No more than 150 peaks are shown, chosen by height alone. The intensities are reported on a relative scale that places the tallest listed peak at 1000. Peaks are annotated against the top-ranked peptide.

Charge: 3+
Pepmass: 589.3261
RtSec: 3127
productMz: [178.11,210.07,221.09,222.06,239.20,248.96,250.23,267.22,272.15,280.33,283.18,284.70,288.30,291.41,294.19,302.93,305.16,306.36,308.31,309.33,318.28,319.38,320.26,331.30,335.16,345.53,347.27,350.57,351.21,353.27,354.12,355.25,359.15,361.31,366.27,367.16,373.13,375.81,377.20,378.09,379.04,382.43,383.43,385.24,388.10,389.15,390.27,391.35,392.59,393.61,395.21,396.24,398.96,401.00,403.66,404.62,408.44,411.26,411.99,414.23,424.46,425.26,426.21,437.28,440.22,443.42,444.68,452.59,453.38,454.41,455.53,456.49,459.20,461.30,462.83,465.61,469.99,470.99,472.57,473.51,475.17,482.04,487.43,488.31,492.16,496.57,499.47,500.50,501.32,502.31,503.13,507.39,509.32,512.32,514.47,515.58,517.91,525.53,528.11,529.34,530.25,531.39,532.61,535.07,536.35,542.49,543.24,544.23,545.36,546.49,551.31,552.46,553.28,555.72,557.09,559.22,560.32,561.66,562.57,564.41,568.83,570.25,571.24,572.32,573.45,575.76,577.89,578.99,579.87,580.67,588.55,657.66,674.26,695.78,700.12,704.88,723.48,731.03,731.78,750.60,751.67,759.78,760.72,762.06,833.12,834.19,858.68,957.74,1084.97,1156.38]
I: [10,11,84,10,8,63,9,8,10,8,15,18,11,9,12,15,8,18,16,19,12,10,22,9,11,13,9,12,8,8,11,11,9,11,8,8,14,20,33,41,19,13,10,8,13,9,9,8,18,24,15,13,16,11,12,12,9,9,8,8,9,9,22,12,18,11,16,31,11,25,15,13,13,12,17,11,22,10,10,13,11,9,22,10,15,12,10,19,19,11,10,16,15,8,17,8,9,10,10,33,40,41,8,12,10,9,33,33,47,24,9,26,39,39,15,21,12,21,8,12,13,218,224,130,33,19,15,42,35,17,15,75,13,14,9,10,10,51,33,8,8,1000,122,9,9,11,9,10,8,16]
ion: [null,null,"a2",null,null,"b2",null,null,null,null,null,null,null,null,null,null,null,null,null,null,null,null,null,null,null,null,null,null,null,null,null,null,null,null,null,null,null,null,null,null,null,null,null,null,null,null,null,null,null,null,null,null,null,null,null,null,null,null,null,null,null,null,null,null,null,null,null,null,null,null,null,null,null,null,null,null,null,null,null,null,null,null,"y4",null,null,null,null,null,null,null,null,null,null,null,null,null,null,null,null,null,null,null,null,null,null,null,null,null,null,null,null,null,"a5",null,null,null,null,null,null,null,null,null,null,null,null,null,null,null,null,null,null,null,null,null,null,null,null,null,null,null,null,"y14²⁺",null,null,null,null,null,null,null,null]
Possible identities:
  TFGFQTAVEKAVQAIR, 98%
Modifications: none; Calculated mass: 1764.9523 Da; Intensity explained: 29%; Bond coverage: 2 of 15; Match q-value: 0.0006; Protein match: ATP-dependent 6-phosphofructokinase (pfk, O15648); Residues whose order the peaks leave open: T1-F2, G3-V12, Q13-R16

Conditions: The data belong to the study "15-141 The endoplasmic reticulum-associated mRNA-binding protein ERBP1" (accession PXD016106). Species: Trypanosoma brucei. Tandem affinity purification of TAP-ERBP1 (IgG sepharose, TEV cleavage, calmodulin column, EGTA elution) from bloodstream-form T. brucei; co-purifying proteins analysed by LC-MS on an LTQ Orbitrap; label-free quantification. The sample: material: bloodstream-form cells, affinity-purified protein complexes; extract: tandem affinity purification eluate. Enzyme used for proteolysis: trypsin. Fragmentation by CID; spectra measured on LTQ Orbitrap. Fragment m/z values are accurate only to about 0.5.